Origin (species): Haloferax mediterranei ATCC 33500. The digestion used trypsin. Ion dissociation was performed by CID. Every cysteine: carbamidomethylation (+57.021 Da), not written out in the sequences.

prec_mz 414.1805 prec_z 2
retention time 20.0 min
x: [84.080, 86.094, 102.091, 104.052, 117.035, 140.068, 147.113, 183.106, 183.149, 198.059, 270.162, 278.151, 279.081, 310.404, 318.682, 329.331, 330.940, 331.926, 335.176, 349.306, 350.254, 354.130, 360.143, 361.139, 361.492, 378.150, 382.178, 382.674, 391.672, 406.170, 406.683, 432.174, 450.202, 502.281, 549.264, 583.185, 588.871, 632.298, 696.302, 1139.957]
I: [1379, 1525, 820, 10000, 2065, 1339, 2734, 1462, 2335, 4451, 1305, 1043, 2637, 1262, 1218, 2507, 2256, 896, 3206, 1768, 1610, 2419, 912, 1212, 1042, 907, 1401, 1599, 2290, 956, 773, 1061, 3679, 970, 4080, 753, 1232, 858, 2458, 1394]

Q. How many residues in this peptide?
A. The peptide has 7 residues.

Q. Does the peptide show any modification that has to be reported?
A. Yes, it bears oxidation on M2.

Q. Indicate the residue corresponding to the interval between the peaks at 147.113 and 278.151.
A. The separation is 131.038, consistent with methionine (M) at residue mass 131.040.

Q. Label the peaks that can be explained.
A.
147.113,y1 +K
278.151,y2 +M
335.176,y3 +G
450.202,y4 +D
549.264,y5 +V
696.302,y6 +M(+15.99)
279.081,b2 +MM(+15.99)
378.150,b3 +V
360.143,b3-18
382.178,parent-64^2
84.080,imm(K-17)
104.052,imm(M)

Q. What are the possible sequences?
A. MM(+15.99)VDGMK (very likely); or M(+15.99)MVDGMK (long shot)